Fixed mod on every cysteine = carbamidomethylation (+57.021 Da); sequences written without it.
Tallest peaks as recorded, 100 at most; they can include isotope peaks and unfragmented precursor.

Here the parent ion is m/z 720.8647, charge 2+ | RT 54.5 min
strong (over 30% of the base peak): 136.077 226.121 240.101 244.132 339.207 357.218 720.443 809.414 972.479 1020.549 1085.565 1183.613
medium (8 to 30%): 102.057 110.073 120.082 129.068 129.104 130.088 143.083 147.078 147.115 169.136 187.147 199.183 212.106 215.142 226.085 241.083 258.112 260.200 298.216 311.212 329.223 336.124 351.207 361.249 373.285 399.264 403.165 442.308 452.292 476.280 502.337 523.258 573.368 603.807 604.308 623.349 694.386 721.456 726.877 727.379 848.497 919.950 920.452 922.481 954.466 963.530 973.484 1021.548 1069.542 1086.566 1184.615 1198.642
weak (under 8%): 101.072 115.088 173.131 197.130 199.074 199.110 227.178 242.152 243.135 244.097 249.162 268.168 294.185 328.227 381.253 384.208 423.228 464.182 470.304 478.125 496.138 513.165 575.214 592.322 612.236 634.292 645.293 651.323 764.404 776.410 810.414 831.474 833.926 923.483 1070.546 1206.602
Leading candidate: EQYGDQFAELLK
Estimated probability: 99%
Monoisotopic mass: 1439.6933 Da; Taxon: Carnobacterium maltaromaticum; Order taken from the database: E1-Q2, Q6-F7, A8-E9
Peak identities:
| m/z | ion |
|---|---|
| 101.072 | immonium Q |
| 102.057 | a1 |
| 120.082 | immonium F |
| 129.104 | y1-18 |
| 130.088 | y1-17 |
| 136.077 | immonium Y |
| 147.115 | y1 |
| 240.101 | b2-18 |
| 241.083 | b2-17 |
| 258.112 | b2 |
| 260.200 | y2 |
| 336.124 | internal YGD |
| 373.285 | y3 |
| 403.165 | b3-18 |
| 464.182 | internal QYGD |
| 573.368 | y5 |
| 575.214 | b5-18 |
| 831.474 | y7-17 |
| 848.497 | y7 |
| 963.530 | y8 |
| 1020.549 | y9 |
| 1021.548 | y9 isotope |
| 1183.613 | y10 |
| 1184.615 | y10 isotope |

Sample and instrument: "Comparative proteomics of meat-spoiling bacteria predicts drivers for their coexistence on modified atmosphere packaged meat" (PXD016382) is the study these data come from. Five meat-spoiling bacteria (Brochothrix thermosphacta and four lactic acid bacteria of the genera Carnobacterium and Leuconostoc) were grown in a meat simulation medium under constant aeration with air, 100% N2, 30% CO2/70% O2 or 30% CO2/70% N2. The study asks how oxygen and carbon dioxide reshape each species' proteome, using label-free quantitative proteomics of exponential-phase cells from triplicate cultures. Sample conditions: material: bacterial cells; medium: meat simulation medium; time: exponential growth phase. Protease: trypsin. Tandem mass spectra were obtained on Q Exactive HF-X by means of HCD fragmentation.